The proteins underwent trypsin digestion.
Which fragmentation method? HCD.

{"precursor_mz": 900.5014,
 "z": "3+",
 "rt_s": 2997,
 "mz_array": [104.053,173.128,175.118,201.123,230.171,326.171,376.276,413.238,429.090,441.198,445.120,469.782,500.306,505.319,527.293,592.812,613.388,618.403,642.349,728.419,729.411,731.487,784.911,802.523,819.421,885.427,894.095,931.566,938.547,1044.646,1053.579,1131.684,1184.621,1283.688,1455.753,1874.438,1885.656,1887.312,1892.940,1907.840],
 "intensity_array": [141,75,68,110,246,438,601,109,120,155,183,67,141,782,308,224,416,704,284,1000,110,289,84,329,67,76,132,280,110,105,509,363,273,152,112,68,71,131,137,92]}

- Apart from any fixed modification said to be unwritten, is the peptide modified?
  Yes, report a TMT 6/10/11-plex tag on the N-terminus and a TMT 6/10/11-plex tag on K21.

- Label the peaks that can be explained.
  104.053 [imm M], 173.128 [internal-IS-CO], 201.123 [internal-IS], 230.171 [cleaved tag], 326.171 [internal-IDP], 376.276 [y(1)], 441.198 [internal-DPLD], 500.306 [b(3)], 505.319 [y(2)], 613.388 [b(4)], 618.403 [y(3)], 728.419 [b(5)], 731.487 [y(4)], 802.523 [y(5)], 931.566 [y(6)], 938.547 [b(7)], 1044.646 [y(7)], 1053.579 [b(8)], 1131.684 [y(8)], 1184.621 [b(9)], 1283.688 [b(10)]

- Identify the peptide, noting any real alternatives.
  1. [TMT6plex]-GNVIDPLDMVDGISLEALLEK[TMT6plex] (0.90)

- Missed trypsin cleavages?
  No.

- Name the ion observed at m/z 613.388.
  For m/z 613.388, the assignment is b(4): the first 4 residues (GNVI), charge 1+.

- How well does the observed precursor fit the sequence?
  The m/z should be 900.5029 in theory, so the error is -1.7 ppm.